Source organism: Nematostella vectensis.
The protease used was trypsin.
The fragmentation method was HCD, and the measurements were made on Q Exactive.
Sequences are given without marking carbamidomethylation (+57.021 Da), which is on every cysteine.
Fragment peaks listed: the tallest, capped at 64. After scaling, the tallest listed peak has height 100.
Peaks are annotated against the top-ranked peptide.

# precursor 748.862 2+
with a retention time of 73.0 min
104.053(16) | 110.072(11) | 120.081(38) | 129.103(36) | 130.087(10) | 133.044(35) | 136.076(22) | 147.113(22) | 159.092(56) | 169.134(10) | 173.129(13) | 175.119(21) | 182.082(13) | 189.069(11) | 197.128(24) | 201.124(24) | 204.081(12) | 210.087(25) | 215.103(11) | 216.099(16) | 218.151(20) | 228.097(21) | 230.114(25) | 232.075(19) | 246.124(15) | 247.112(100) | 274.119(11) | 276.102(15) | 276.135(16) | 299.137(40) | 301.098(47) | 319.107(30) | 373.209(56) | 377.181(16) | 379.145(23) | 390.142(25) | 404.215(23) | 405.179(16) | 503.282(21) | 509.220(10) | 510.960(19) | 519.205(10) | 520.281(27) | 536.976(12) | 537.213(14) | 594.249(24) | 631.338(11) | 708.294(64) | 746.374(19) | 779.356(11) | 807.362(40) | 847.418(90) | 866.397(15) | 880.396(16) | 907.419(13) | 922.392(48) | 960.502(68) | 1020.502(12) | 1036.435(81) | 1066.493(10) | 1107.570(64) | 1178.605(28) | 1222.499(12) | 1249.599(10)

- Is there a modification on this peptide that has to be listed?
  None.

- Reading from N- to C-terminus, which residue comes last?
  Lysine, i.e. K.

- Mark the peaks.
  immonium F (120.081) | y1-H2O (129.103) | y1-NH3 (130.087) | immonium C(cam) (133.044) | y1 (147.113) | y2-NH3 (201.124) | y2 (218.151) | b3-H2O (301.098) | b3 (319.107) | internal CAF (379.145) | b4 (390.142) | y4 (404.215) | y5 (503.282) | a5 (509.220) | b5-H2O (519.205) | b5 (537.213) | y6 (631.338) | y7 (746.374) | y8 (847.418) | y9 (960.502) | y10 (1107.570) | y11 (1178.605)

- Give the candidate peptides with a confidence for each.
  - ASCAFITDQVGEAK	99%
Probably co-isolated: MGSWNDVNCMQR, charge 2, m/z 749.31; its peaks: y1 (175.119) | b2 (189.069) | b3 (276.102) | y4 (594.249) | y5 (708.294) | y6 (807.362) | y7 (922.392) | y8 (1036.435)